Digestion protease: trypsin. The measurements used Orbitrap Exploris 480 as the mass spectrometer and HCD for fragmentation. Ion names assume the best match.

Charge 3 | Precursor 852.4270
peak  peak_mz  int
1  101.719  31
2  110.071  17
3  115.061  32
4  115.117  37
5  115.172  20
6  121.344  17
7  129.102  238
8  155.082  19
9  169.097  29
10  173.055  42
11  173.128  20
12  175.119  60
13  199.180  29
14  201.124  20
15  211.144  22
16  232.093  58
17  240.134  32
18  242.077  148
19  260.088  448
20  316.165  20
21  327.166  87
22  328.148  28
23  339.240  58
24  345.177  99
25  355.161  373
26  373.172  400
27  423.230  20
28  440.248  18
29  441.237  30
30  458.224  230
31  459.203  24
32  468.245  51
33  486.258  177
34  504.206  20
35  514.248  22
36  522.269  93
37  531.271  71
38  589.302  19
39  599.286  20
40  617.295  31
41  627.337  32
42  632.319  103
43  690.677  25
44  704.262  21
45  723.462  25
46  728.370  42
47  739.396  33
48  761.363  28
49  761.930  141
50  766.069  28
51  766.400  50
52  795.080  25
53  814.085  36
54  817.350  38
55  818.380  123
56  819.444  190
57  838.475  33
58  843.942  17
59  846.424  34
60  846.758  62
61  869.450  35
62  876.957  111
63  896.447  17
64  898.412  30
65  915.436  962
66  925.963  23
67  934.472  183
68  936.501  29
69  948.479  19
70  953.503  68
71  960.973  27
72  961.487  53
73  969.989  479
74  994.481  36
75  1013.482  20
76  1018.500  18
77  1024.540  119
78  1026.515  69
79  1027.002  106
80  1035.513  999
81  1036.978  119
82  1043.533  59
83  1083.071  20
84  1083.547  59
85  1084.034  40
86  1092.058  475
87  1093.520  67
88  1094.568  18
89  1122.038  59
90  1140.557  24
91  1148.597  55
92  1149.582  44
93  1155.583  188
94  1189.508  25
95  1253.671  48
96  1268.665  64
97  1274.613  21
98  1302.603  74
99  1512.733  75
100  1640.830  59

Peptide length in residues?
23 amino acid residues.

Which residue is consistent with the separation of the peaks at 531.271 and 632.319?
The separation is 101.048, consistent with threonine (T) at residue mass 101.048.

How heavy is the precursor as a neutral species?
M = (m/z − 1.00728) × 3 = 2554.259 Da.

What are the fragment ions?
175.119: y1 +R | 531.271: y4 +PQM | 632.319: y5 +T | 761.363: y6 +E | 818.380: y7 +G | 915.436: y8 +P | 458.224: y8²⁺ | 1043.533: y9 +K | 522.269: y9²⁺ | 1253.671: y11 +PL | 627.337: y11²⁺ | 761.930: y13²⁺ +RL | 819.444: y14²⁺ +D | 876.957: y15²⁺ +D | 934.472: y16²⁺ +D | 969.989: y17²⁺ +A | 1035.513: y18²⁺ +M | 1092.058: y19²⁺ +I | 1148.597: y20²⁺ +L | 766.069: y20³⁺ | 795.080: y21³⁺ +S | 814.085: y22³⁺ +G | 173.055: b2 +DG | 260.088: b3 +S | 373.172: b4 +L | 486.258: b5 +I | 617.295: b6 +M | 1189.508: b11 | 1302.603: b12 +L | 1512.733: b14 +PL | 1640.830: b15 +K | 869.450: b16²⁺ +P | 514.248: y4-NH3 | 898.412: y8-NH3 | 1026.515: y9-NH3 | 925.963: y16-NH3²⁺ | 960.973: y17-H2O²⁺ | 961.487: y17-NH3²⁺ | 1027.002: y18-NH3²⁺ | 1083.547: y19-NH3²⁺ | 242.077: b3-H2O | 355.161: b4-H2O | 468.245: b5-H2O | 599.286: b6-H2O | 232.093: a3 | 345.177: a4 | 589.302: a6 | 1274.613: a12 | 846.424: prec-H2O³⁺ | 846.758: prec-NH3³⁺ | 155.082: internal-PG | 173.128: internal-SL-CO | 201.124: internal-SL | 211.144: internal-LP | 327.166: internal-TPQ | 328.148: internal-ETP | 339.240: internal-PLK | 766.400: y20³⁺ 13C

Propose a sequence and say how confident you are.
DGSLIMADDDRLPLKPGETPQMR (very strong, 99%)